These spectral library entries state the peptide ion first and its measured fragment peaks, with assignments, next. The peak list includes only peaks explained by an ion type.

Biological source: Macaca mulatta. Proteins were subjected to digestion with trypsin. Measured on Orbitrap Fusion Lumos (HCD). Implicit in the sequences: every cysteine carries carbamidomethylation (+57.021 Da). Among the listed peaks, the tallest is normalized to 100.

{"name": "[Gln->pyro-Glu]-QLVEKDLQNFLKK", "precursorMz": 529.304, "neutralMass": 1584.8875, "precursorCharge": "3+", "ions": [[147.11, 39, "y1"], [197.13, 66, "a2"], [201.12, 28, "int(VE-CO)"], [225.12, 14, "b2"], [229.12, 17, "int(VE)"], [242.15, 6, "int(LQ)"], [242.19, 18, "int(LK)"], [257.20, 6, "y2-H2O"], [275.21, 26, "y2"], [296.20, 16, "a3"], [324.19, 23, "b3"], [325.20, 12, "y5++"], [355.16, 6, "int(EKD-H2O)"], [373.17, 8, "int(EKD)"], [375.20, 12, "int(NFL)"], [380.73, 8, "y6-NH3++"], [388.29, 28, "y3"], [389.24, 6, "y6++"], [445.78, 21, "y7++"], [454.60, 23, "y11+++"], [472.24, 6, "int(VEKD)"], [485.27, 5, "int(KDLQ)"], [503.29, 8, "y8++"], [523.63, 24, "p-NH3+++"], [535.36, 28, "y4"], [558.33, 5, "y9-H2O++"], [558.82, 12, "y9-NH3++"], [567.34, 49, "y9++"], [622.86, 36, "y10-H2O++"], [623.35, 47, "y10-NH3++"], [631.86, 58, "y10++"], [632.37, 65, "y10++ isotope"], [649.40, 75, "y5"], [672.88, 10, "y11-NH3++"], [673.38, 11, "y11-NH3++ isotope"], [678.34, 12, "b6-H2O"], [681.39, 41, "y11++"], [696.36, 100, "b6"], [760.44, 22, "y6-NH3"], [777.46, 14, "y6"], [809.44, 44, "b7"], [890.55, 12, "y7"], [937.50, 10, "b8"], [988.54, 15, "y8-NH3"], [1005.58, 21, "y8"], [1051.54, 12, "b9"]]}
Certainty: 99%

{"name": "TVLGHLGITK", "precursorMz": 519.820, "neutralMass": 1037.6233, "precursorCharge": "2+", "ions": [[110.07, 5, "imm. H"], [129.10, 17, "y1-H2O"], [130.09, 7, "y1-NH3"], [147.11, 11, "y1"], [173.13, 100, "a2"], [201.12, 50, "b2"], [248.16, 8, "y2"], [308.17, 5, "int(LGH)"], [334.71, 6, "y6++"], [363.22, 4, "y7++"], [365.19, 2, "int(GHLG)"], [418.27, 9, "y4"], [419.76, 35, "y8++"], [421.25, 3, "int(LGHL)"], [469.30, 6, "y9++"], [531.35, 13, "y5"], [668.41, 11, "y6"], [678.39, 4, "b7"], [725.43, 43, "y7"], [791.48, 4, "b8"], [838.52, 80, "y8"]]}
Certainty: 99%

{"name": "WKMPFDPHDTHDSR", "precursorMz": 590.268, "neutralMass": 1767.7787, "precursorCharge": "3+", "ions": [[159.09, 27, "imm. W"], [175.12, 4, "y1"], [207.12, 4, "int(PH-CO)"], [235.12, 16, "int(PH)"], [245.13, 4, "y2-NH3"], [253.09, 2, "int(HD)"], [262.15, 70, "y2"], [298.16, 50, "b2-NH3"], [315.18, 23, "b2"], [350.15, 4, "int(DPH)"], [360.16, 28, "y3-NH3"], [376.17, 4, "int(MPF)"], [377.18, 5, "y3"], [425.18, 2, "y7-H2O++"], [428.21, 4, "b3-H2O"], [429.20, 4, "b3-NH3"], [434.19, 27, "y7++"], [446.22, 40, "b3"], [473.71, 9, "y8-H2O++"], [482.72, 100, "y8++"], [491.20, 25, "int(MPFD)"], [514.24, 5, "y4"], [540.23, 6, "y9++"], [613.76, 5, "y10++"], [615.29, 18, "y5"], [653.28, 4, "y11-H2O++"], [662.29, 50, "y11++"], [703.28, 18, "int(PHDTHD)"], [709.30, 3, "int(PFDPHD)"], [718.81, 7, "y12-H2O++"], [727.81, 42, "y12++"], [730.31, 33, "y6"], [788.35, 3, "b6-NH3"], [791.86, 5, "y13++"], [805.37, 18, "b6"], [867.38, 10, "y7"], [964.42, 51, "y8"], [1062.43, 11, "y9-NH3"], [1079.45, 7, "y9"], [1226.52, 5, "y10"]]}
Certainty: 99%

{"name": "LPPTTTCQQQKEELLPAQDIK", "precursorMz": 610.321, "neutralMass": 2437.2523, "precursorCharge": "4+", "ions": [[169.10, 3, "int(PA)"], [183.15, 15, "a2"], [199.18, 8, "int(LL-CO)"], [211.14, 9, "b2"], [227.17, 5, "int(LL)"], [243.13, 7, "y4-H2O++"], [260.20, 14, "y2"], [297.16, 5, "int(PAQ)"], [336.19, 27, "y6++"], [375.23, 4, "y3"], [412.18, 30, "int(PAQD)"], [486.26, 4, "y4-NH3"], [500.27, 8, "int(KEEL)"], [503.29, 4, "y4"], [525.27, 8, "int(PAQDI)"], [574.32, 10, "y5"], [593.32, 7, "b6-H2O"], [671.37, 100, "y6"], [706.84, 7, "b12++"], [762.37, 3, "b13-H2O++"], [771.37, 29, "b7"], [784.46, 5, "y7"], [818.90, 3, "b14-H2O++"], [827.91, 12, "b14++"], [828.41, 13, "b14++ isotope"], [899.44, 5, "b8"], [1155.55, 8, "b10"]]}
Certainty: 99%

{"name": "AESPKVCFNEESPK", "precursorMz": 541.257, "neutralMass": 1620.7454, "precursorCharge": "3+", "ions": [[147.11, 11, "y1"], [173.09, 100, "a2"], [201.09, 79, "b2"], [226.16, 36, "y2-H2O"], [244.17, 45, "y2"], [288.12, 16, "b3"], [313.19, 16, "y3-H2O"], [331.20, 22, "y3"], [412.26, 13, "int(SPKV)"], [460.25, 15, "y4"], [619.29, 22, "y10++"], [667.83, 42, "y11++"], [668.33, 45, "y11++ isotope"], [703.33, 45, "y6"], [711.34, 99, "y12++"], [1010.42, 40, "y8"], [1109.51, 34, "y9"]]}
Certainty: 99%